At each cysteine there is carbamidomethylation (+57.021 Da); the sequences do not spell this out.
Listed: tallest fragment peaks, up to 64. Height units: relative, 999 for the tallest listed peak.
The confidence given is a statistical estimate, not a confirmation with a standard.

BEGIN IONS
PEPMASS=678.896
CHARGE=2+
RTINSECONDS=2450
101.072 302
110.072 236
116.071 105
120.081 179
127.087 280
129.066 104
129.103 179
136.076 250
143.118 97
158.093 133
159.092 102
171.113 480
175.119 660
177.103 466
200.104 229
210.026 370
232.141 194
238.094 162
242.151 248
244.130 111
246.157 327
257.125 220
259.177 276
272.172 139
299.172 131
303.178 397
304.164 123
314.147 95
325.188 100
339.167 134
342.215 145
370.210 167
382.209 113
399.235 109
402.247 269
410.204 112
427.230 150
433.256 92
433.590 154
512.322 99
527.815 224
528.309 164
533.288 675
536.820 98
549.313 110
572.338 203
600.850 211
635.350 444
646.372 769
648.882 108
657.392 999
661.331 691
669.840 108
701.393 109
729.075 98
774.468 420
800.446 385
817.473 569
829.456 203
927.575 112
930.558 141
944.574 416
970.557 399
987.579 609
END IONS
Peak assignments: y1 at 175.119 | y2 at 232.141 | y3 at 303.178 | y4 at 402.247 | y5 at 533.288 | y6 at 646.372 | y7 at 817.473 | y8 at 930.558 | y9 at 987.579 | b2 at 171.113 | b3 at 242.151 | b4 at 370.210 | b5 at 427.230 | y1-NH3 at 158.093 | y7-NH3 at 800.446 | y9-NH3 at 970.557 | b5-NH3 at 410.204 | a2 at 143.118 | a4 at 342.215 | a5 at 399.235 | internal GA at 129.066 | internal AQ at 200.104 | internal GAQ at 257.125 | internal QGI at 299.172 | internal GAQG at 314.147 | Q immonium at 101.072
Ranking:
1. LGAQGIK[+43.0058]IMVAGR (90%)
Modifications: carbamylation on K7; Formula: C58H105N19O16S; Monoisotopic mass: 1355.7707 Da; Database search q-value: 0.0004; Protein match: Small ribosomal subunit protein uS3 (rpsC, A0A0S4KW28); Residues: 143-155; Precursor neutral mass: 1355.777 Da

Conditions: Biological source: Candidatus Nitrospira inopinata. Digestion enzyme: trypsin. Which instrument and fragmentation? Q Exactive HF and HCD.